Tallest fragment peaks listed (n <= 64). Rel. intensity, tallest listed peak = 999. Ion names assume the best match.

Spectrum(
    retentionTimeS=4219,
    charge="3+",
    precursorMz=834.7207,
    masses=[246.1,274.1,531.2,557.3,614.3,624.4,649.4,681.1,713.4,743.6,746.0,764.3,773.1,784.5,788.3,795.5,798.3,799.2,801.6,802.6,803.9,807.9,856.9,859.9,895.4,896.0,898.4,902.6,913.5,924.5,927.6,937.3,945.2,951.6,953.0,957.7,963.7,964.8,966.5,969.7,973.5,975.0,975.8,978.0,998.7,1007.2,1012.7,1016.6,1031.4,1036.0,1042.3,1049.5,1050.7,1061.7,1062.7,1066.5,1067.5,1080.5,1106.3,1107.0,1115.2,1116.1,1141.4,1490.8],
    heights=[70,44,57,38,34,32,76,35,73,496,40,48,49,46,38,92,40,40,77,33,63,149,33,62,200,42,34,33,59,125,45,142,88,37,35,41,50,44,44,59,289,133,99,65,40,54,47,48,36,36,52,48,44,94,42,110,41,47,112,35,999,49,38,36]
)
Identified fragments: -
What it could be: none found

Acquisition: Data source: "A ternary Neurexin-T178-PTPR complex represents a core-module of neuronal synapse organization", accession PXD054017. The study's record names Mus musculus and Rattus norvegicus. Protease used: trypsin. Fragment ions were generated by CID. Fragments were measured at unit resolution, so match them within 0.5 m/z.